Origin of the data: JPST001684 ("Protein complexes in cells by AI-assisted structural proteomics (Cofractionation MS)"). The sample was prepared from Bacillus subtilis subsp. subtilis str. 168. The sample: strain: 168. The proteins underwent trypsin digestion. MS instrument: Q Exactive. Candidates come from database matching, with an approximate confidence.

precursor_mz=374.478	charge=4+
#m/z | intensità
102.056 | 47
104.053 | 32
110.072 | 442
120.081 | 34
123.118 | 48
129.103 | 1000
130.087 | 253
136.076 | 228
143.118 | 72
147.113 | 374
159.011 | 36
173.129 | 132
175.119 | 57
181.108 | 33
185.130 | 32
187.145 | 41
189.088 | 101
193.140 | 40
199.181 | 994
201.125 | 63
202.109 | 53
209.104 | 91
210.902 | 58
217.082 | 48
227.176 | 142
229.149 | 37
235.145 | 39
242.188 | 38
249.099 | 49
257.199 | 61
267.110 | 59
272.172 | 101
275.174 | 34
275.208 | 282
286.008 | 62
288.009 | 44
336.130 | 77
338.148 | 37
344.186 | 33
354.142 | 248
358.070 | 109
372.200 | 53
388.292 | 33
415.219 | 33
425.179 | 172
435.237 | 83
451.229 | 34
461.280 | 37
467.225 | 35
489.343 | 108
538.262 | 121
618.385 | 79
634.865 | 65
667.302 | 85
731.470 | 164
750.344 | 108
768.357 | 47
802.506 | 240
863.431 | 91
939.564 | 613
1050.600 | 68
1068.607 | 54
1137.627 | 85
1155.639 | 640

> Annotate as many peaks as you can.
102.056 -> imm. E | 110.072 -> imm. H | 129.103 -> y1-H2O | 130.087 -> y1-NH3 | 147.113 -> y1 | 173.129 -> int IS-CO | 181.108 -> int HA-CO | 185.130 -> int AL | 189.088 -> int SE-CO | 199.181 -> a2 | 201.125 -> int IS | 209.104 -> int HA | 217.082 -> int SE | 227.176 -> b2 | 242.188 -> int IK | 249.099 -> int EH-H2O | 257.199 -> y2-H2O | 267.110 -> int EH | 275.208 -> y2 | 336.130 -> int SEH-H2O | 338.148 -> int EHA | 354.142 -> int SEH | 388.292 -> y3 | 415.219 -> int ALET | 425.179 -> int SEHA | 451.229 -> int EHAL | 461.280 -> y12+++ | 467.225 -> int ISEH | 489.343 -> y4 | 618.385 -> y5 | 634.865 -> y11++ | 731.470 -> y6 | 802.506 -> y7 | 939.564 -> y8 | 1050.600 -> y9-H2O | 1068.607 -> y9 | 1137.627 -> y10-H2O | 1155.639 -> y10

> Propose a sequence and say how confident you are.
  LIISEHALETIKK (firm)

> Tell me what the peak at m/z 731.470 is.
Ion: y6. m/z: 731.470. Corresponds to the last 6 residues (LETIKK), charge 1+.

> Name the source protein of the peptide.
Adapter protein MecA 1 (mecA, P37958), residues 202 to 214.

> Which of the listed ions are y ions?
y1, y2, y3, y4, y5, y6, y7, y8, y9, y10, y11 and y12.